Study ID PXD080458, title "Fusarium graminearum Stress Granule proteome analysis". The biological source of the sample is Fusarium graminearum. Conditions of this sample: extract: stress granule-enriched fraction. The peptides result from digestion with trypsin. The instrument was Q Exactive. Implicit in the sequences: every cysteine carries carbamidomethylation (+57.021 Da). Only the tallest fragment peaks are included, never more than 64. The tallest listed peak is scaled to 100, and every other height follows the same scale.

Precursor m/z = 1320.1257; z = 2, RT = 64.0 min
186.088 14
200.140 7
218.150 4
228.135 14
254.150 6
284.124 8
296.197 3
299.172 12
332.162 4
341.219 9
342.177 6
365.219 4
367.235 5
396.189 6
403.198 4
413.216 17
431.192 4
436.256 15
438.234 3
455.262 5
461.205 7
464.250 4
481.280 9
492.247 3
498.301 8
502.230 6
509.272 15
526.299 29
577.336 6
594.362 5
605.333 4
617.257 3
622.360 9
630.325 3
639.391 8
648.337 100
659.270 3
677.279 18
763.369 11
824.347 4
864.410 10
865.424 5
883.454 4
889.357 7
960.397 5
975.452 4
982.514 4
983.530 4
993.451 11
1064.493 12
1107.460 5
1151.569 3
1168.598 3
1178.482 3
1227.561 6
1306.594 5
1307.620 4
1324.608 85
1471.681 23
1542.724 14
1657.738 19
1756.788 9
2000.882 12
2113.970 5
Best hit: ANINLIDEVDAFPYAETDPDAFAK
Reliability: 0.99
PTMs: none
Elemental formula: C119H175N27O41
Matched intensity: 86%
Protein match: Nudix hydrolase domain-containing protein (FUG_LOCUS72753, A0A4E9EAW1)
Position in protein: 70-93
Organism: Gibberella zeae
Measured neutral mass: 2638.237 Da
Ions assigned:
y2 218.150
y3 365.219
y4 436.256
y6 648.337
y7 763.369
y8 864.410
y9 993.451
y10 1064.493
y11 1227.561
y12 1324.608
y13 1471.681
y14 1542.724
y15 1657.738
y16 1756.788
y18 2000.882
y19 2113.970
b2 186.088
b3 299.172
b4 413.216
b5 526.299
b6 639.391
b8 883.454
b9 982.514
b11 1168.598
y2-H2O 200.140
y6-H2O 630.325
y9-H2O 975.452
y12-H2O 1306.594
b4-NH3 396.189
b5-NH3 509.272
b6-NH3 622.360
b11-NH3 1151.569
a5 498.301
int(NI) 228.135
int(PDA) 284.124
int(PYA) 332.162
int(INL) 341.219
int(NIN) 342.177
int(DAFP) 431.192
int(NINL) 455.262
int(PYAE) 461.205
int(PDAFA) 502.230
int(PYAETD) 677.279